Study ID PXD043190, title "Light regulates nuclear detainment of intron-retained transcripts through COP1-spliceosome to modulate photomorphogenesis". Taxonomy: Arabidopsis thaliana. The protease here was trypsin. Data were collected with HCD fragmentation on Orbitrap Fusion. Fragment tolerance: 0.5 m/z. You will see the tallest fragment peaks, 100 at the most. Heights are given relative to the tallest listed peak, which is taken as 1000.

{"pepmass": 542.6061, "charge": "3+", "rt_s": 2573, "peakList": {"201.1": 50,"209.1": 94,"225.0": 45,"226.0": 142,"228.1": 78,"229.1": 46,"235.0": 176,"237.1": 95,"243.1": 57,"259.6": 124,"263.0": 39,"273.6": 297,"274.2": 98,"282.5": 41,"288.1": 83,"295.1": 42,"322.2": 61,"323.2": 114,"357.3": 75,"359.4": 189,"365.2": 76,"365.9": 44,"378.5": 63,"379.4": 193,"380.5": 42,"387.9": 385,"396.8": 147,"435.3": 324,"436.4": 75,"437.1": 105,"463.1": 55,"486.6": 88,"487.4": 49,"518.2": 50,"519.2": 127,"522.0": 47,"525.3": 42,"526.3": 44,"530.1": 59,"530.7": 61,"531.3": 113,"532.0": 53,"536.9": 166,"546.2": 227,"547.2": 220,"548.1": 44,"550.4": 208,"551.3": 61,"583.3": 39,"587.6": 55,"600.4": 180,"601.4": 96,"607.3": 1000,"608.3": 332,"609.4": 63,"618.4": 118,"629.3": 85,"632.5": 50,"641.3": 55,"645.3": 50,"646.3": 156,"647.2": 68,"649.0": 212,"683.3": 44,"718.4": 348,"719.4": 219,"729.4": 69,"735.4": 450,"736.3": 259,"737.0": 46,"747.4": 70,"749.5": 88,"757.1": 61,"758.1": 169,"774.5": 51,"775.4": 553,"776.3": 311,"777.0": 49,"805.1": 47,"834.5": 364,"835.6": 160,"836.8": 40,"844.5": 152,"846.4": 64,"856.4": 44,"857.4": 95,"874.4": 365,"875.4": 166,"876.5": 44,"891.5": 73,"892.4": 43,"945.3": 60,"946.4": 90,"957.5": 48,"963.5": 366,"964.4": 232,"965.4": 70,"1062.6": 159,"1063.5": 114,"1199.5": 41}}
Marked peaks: y2 288.1 | y3 435.3 | y4 550.4 | y5 607.3 | y6 735.4 | y7 834.5 | y8 963.5 | y9 1062.6 | y9++ 532.0 | y10++ 600.4 | y11++ 649.0 | y13++ 749.5 | b2 243.1 | b7++ 396.8 | b8 891.5 | b2-NH3 226.0 | b5-H2O 546.2 | b6-H2O 645.3 | b6-NH3 646.3 | b7-H2O++ 387.9 | prec-H2O+++ 536.9 | y3 iso1 436.4 | y4 iso1 551.3 | y5 iso1 608.3 | b6-NH3 iso1 647.2 | y6 iso1 736.3 | y7 iso1 835.6 | b8 iso1 892.4 | y8 iso1 964.4 | y9 iso1 1063.5
Peptide: QNSPHVEVQGDFIR [0.99]
Modified residues: none
Molecular formula: C70H108N22O23
Precursor mass error: +0.4 ppm
Explained intensity: 47%
Backbone bonds with an ion: 12 of 13
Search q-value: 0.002
Specificity: one end was not made by the enzyme
Order not shown by the fragments: I13-R14